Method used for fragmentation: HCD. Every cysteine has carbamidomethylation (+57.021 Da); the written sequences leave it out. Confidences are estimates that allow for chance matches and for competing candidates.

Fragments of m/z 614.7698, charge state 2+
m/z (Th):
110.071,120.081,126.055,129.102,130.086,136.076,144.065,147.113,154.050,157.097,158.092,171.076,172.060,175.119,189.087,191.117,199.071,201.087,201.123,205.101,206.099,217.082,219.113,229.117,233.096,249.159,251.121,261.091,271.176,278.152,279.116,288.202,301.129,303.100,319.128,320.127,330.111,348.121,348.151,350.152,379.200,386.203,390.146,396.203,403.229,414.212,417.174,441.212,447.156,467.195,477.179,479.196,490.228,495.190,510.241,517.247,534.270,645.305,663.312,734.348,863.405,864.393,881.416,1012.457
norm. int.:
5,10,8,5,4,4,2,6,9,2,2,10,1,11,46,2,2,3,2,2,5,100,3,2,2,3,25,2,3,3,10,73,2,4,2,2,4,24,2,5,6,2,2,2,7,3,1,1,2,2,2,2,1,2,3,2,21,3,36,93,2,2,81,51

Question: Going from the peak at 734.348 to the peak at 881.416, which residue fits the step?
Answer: The peaks are 147.068 apart, matching phenylalanine (F) with residue mass 147.068.

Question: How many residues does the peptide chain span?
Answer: Residues: 10.

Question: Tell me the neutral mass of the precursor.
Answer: The neutral mass is 1227.525 Da, from (m/z − 1.00728) × 2.

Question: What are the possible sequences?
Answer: SEMFAEMDLR
Confidence in the match: 0.99
Other contenders: none close

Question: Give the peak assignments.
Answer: 175.119 -> y1, 288.202 -> y2, 403.229 -> y3, 534.270 -> y4, 663.312 -> y5, 734.348 -> y6, 881.416 -> y7, 441.212 -> y7^2, 1012.457 -> y8, 217.082 -> b2, 348.121 -> b3, 495.190 -> b4, 158.092 -> y1-NH3, 271.176 -> y2-NH3, 386.203 -> y3-NH3, 517.247 -> y4-NH3, 645.305 -> y5-H2O, 863.405 -> y7-H2O, 864.393 -> y7-NH3, 199.071 -> b2-H2O, 330.111 -> b3-H2O, 477.179 -> b4-H2O, 189.087 -> a2, 320.127 -> a3, 467.195 -> a4, 191.117 -> internal-FA-CO, 201.087 -> internal-AE, 201.123 -> internal-DL-CO, 219.113 -> internal-FA, 229.117 -> internal-DL, 233.096 -> internal-EM-CO, 251.121 -> internal-MF-CO, 261.091 -> internal-EM, 279.116 -> internal-MF, 350.152 -> internal-MFA, 447.156 -> internal-AEMD, 479.196 -> internal-EMFA, 120.081 -> Imm-F